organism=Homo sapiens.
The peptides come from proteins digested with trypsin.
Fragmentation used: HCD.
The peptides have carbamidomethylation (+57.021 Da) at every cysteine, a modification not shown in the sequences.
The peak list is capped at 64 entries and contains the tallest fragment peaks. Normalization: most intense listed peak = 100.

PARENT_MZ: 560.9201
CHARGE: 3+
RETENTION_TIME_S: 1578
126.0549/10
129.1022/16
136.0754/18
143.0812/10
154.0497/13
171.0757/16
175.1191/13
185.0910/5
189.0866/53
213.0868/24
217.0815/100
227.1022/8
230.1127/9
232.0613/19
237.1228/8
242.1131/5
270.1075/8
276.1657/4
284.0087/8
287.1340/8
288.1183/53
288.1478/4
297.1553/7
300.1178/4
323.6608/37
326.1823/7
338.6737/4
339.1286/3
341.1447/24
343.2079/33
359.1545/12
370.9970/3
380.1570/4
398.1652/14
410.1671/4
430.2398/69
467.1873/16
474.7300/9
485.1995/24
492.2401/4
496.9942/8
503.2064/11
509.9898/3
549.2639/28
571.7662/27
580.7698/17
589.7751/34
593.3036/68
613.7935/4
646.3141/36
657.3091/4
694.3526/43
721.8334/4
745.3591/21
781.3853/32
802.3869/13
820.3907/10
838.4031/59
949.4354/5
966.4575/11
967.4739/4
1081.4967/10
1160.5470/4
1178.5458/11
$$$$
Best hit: SEAAGSPDQGSTYSPAR
Estimated probability: 99%
Chemical formula: C68H105N21O29 | Monoisotopic mass: 1679.7387 Da | Precursor error: -0.1 ppm | Explained intensity: 71% | Backbone bonds with an ion: 13 of 16 | From protein: Chloride channel CLIC-like protein 1 (CLCC1, Q96S66) | Location: 519-535 | Species: Homo sapiens | Precursor neutral mass: 1679.738 Da | Residues the ladder does not order: S1-E2, G5-S6, P15-A16
Fragment matches: 217.0815 b2, 430.2398 y4, 593.3036 y5, 838.4031 y8, 288.1183 b3, 189.0866 a2, 694.3526 y6, 589.7751 y11^2+, 343.2079 y3, 781.3853 y7, 485.1995 b6-H2O, 341.1447 b4-H2O, 213.0868 internal PD, 136.0754 imm. Y, 580.7698 y11-H2O^2+, 398.1652 b5-H2O, 175.1191 y1, 359.1545 b4, 966.4575 y9, 1178.5458 y11, 503.2064 b6, 143.0812 internal AA, 820.3907 y8-H2O, 1081.4967 y10, 474.7300 y9-H2O^2+, 287.1340 internal AAGS, 270.1075 b3-H2O, 297.1553 y5^2+, 326.1823 y3-NH3, 949.4354 y9-NH3, 185.0910 internal SP, 242.1131 internal GSP, 338.6737 y6-H2O^2+, 300.1178 internal SPD, 288.1478 y5-H2O^2+